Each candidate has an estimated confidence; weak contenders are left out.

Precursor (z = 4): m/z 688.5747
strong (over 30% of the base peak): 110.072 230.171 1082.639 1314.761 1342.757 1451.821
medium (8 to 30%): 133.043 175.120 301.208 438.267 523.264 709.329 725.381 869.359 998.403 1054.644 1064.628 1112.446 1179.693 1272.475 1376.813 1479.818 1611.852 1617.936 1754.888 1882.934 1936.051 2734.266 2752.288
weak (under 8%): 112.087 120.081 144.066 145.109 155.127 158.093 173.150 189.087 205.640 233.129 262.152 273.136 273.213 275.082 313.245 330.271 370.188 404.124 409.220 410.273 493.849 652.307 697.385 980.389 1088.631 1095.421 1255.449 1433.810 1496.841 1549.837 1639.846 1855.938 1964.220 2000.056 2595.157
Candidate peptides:
#1 (+229.16)-AHTGEK(+229.16)PYHC(+57.02)NEC(+57.02)GENFSR 0.99
Mods: a TMT 6/10/11-plex tag on the N-terminus, a TMT 6/10/11-plex tag on K6, carbamidomethylation on C10 and carbamidomethylation on C13
Precursor mass error: +0.1 ppm
Share of listed intensity explained: 82%
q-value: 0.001
Protein's organism: Homo sapiens
Precursor neutral mass: 2750.270 Da
Stretches of unproven order: T3-E5
Peak annotations: 110.072: immonium H | 112.087: immonium R-NH3 | 120.081: immonium F | 133.043: immonium C(cam) | 158.093: y1-NH3 | 175.120: y1 | 230.171: cleaved tag | 262.152: y2 | 273.213: a1 | 275.082: internal C(+57.02)N | 301.208: b1 | 404.124: internal C(+57.02)NE | 409.220: y3 | 410.273: a2 | 438.267: b2 | 523.264: y4 | 652.307: y5 | 697.385: a5 | 709.329: y6 | 725.381: b5 | 869.359: y7 | 980.389: y8-H2O | 998.403: y8 | 1054.644: a6 | 1064.628: b6-H2O | 1082.639: b6 | 1095.421: y9-NH3 | 1112.446: y9 | 1179.693: b7 | 1255.449: y10-NH3 | 1272.475: y10 | 1314.761: a8 | 1342.757: b8 | 1451.821: a9 | 1479.818: b9 | 1611.852: a10 | 1639.846: b10 | 1882.934: b12

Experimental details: Sample source (organism): Homo sapiens. Recorded for this sample: strain: iPSC line with NKX2-1 GFP and SFTPC tdTomato reporters; material: iPSC-derived alveolar epithelial type 2 cells; genotype: doxycycline-inducible KRAS G12D in AAVS1; extract: whole proteome; tmt mix: doxycycline vs vehicle. The digestion used trypsin. Acquisition instrument: Q Exactive HF-X. The software merged each recognised isotope cluster into one peak at charge 1.